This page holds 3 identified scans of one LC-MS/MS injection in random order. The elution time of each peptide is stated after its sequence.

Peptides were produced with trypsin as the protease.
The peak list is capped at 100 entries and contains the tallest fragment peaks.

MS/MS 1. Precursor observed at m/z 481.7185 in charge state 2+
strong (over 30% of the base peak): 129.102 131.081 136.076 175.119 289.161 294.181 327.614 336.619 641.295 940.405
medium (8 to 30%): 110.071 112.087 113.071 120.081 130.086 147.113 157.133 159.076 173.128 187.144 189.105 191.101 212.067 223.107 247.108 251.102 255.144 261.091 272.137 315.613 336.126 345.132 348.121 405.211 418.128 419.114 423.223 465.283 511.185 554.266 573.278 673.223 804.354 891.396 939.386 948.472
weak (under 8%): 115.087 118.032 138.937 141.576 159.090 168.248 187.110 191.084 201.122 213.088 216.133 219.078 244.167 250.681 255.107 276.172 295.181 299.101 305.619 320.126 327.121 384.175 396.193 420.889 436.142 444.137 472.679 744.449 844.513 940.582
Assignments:
  120.081 F immonium
  129.102 y1-H2O+
  130.086 y1-NH3+
  131.081 a2+
  136.076 Y immonium
  147.113 y1+
  159.076 b2+
  276.172 y2-H2O+
  294.181 y2+
  348.121 internal-SME
  405.211 y3-H2O+
  423.223 y3+
  511.185 internal-YSME
  554.266 y4+
  641.295 y5+
  804.354 y6+
  891.396 y7+
Hits:
1) ASYSMEFK [near certain, 99%]
Retention time: 39.5 min

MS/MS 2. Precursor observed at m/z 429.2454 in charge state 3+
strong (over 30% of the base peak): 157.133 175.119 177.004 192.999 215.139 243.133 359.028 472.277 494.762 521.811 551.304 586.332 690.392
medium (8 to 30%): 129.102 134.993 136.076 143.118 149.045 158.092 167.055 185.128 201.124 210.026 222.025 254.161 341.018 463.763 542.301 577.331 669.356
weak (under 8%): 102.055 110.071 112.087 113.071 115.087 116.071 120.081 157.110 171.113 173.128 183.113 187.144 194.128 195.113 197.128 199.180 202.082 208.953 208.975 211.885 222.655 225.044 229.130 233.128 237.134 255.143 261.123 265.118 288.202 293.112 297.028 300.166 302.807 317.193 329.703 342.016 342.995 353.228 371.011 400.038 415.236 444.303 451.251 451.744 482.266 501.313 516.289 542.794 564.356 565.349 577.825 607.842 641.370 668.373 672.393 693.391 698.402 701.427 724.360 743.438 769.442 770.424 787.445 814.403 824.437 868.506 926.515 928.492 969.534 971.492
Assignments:
  102.055 E immonium
  112.087 R-NH3 immonium
  157.110 y1-H2O+
  157.133 a2+
  158.092 y1-NH3+
  175.119 y1+
  185.128 b2+
  222.655 y3++
  288.202 y2+
  329.703 y5++
  444.303 y3+
  494.762 y8++
  542.301 y4-NH3+
  542.794 y9-NH3++
  551.304 y9++
  607.842 y10++
  641.370 y5-NH3+
  787.445 y6+
  971.492 y8-NH3+
Hits:
1) ALLSNEVDRLR [near certain, 99%]
Retention time: 44.7 min

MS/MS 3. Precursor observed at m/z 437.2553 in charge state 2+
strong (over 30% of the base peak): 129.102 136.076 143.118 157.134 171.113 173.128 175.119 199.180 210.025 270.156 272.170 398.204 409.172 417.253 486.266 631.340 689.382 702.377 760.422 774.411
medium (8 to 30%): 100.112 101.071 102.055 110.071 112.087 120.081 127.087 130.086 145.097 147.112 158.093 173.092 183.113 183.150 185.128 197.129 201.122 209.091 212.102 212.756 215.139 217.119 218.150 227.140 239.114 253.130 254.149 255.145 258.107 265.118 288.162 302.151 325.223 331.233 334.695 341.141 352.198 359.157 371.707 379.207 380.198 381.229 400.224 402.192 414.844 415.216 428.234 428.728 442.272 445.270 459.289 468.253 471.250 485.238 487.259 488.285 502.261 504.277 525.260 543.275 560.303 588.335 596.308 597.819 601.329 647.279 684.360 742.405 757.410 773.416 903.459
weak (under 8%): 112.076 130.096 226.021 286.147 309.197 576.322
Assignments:
  101.071 Q immonium
  102.055 E immonium
  129.102 y1-H2O+
  130.086 y1-NH3+
  147.112 y1+
  157.134 a2+
  185.128 b2+
  201.122 y2-NH3+
  218.150 y2+
  331.233 y3+
  359.157 internal-TEQ
  371.707 y7-H2O++
  415.216 b4+
  459.289 y4+
  525.260 b5-H2O+
  543.275 b5+
  588.335 y5+
  689.382 y6+
  742.405 y7-H2O+
  760.422 y7+
Hits:
1) IATEQIAK [near certain, 99%]
Retention time: 24.0 min